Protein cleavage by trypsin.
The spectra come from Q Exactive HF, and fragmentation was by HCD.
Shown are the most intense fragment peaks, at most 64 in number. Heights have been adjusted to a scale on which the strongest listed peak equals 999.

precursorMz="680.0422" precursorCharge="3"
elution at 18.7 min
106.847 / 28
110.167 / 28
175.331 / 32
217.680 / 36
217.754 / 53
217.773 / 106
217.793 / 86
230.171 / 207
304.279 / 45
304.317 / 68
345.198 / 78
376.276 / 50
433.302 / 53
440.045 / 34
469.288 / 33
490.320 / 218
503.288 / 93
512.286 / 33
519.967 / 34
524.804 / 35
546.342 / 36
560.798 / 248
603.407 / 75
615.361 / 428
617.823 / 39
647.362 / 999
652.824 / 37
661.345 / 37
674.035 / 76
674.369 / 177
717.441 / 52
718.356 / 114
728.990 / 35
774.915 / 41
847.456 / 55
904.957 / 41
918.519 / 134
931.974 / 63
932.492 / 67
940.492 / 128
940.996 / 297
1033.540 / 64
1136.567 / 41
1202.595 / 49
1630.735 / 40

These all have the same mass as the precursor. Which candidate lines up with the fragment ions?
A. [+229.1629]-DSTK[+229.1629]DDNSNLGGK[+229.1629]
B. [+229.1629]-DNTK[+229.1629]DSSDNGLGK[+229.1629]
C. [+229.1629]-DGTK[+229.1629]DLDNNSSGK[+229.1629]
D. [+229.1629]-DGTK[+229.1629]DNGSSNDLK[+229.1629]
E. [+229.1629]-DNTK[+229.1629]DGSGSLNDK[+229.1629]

Answer: A, [+229.1629]-DSTK[+229.1629]DDNSNLGGK[+229.1629].

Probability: 99%
Labelled peaks:
560.798: b_6^2
490.320: y_3
230.171: cleaved tag
674.369: p-NH3^3
918.519: y_7
718.356: b_9^2
503.288: b_5^2
345.198: b_1
674.035: p-H2O^3
603.407: y_4
1033.540: y_8
847.456: y_12^2
433.302: y_2
717.441: y_5
376.276: y_1
617.823: b_7^2
652.824: b_8-NH3^2
661.345: b_8^2
546.342: internal STK[+229.1629]